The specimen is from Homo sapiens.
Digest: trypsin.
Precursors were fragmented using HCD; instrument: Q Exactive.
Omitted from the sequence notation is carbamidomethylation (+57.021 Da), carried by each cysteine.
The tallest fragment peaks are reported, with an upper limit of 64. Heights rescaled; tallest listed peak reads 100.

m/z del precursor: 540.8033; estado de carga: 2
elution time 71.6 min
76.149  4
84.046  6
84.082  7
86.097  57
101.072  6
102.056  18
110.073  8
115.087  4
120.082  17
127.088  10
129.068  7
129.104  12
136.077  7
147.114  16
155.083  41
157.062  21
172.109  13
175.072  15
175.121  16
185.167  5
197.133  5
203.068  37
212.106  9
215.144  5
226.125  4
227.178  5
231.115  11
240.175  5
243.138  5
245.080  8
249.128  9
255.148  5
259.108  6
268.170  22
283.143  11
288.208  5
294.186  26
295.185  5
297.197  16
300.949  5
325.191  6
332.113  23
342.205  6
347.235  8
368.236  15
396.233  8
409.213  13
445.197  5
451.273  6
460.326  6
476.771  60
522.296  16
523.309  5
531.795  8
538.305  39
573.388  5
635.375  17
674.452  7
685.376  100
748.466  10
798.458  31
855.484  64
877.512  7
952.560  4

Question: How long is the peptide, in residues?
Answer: It has 10 residues.

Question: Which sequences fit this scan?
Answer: {"AGPGLFSYIR": "99%"}

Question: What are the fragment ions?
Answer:
imm(L/I): 86.097
a2+: 101.072
imm(F): 120.082
int GP-CO: 127.088
b2+: 129.068
imm(Y): 136.077
int GP: 155.083
y1+: 175.121
int GPG: 212.106
b3+: 226.125
a4+: 255.148
int PGL: 268.170
b4+: 283.143
y2+: 288.208
int GPGL: 325.191
a5+: 368.236
b5+: 396.233
y3+: 451.273
y8++: 476.771
p-H2O++: 531.795
y4+: 538.305
y5+: 685.376
y6+: 798.458
y7+: 855.484

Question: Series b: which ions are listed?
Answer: b2, b3, b4 and b5.

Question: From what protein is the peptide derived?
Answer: Amino acid transporter heavy chain SLC3A2 (SLC3A2, P08195), residues 546 to 555.

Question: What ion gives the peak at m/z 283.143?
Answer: Assignment for m/z 283.143: b4+, i.e. the first 4 residues (AGPG), charge 1+.

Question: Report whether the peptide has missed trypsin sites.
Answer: No, none.